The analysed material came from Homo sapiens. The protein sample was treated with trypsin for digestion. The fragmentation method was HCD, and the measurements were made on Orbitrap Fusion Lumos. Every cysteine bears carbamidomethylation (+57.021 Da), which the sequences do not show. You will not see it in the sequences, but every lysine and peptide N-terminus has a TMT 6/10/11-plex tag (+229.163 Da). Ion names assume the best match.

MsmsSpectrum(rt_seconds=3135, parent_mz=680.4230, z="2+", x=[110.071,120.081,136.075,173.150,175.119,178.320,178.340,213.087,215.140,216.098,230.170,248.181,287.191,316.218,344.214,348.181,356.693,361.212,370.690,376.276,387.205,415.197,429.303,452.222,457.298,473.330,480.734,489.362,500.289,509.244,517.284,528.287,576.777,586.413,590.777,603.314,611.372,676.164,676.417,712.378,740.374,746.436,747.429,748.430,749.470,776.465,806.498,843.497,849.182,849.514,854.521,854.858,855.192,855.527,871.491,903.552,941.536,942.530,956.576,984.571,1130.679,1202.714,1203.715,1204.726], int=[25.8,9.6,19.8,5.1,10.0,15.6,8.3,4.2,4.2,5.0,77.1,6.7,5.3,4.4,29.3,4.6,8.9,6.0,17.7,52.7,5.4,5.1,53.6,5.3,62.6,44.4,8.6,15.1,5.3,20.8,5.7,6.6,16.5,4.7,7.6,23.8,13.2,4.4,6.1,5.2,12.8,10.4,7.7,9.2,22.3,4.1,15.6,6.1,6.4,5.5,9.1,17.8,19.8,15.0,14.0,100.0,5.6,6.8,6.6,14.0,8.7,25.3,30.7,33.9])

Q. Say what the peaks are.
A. 136.08: Y immonium | 230.17: whole tag | 287.19: b1 | 316.22: a2 | 344.21: b2 | 376.28: y1 | 415.20: int PGPY | 429.30: a3 | 457.30: b3 | 489.36: y2 | 611.37: b5 | 749.47: y4 | 806.50: y5 | 843.50: a7 | 871.49: b7 | 903.55: y6 | 956.58: a8 | 984.57: b8

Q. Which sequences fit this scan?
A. GGLPGPYIK - 99%

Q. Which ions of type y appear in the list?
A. y1, y2, y4, y5 and y6.

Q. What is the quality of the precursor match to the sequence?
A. m/z (calc) = 680.4237; error = -1.0 ppm.

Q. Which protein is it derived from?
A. Inosine triphosphate pyrophosphatase (ITPA, Q9BY32), residues 81 to 89.

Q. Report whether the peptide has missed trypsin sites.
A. No missed sites.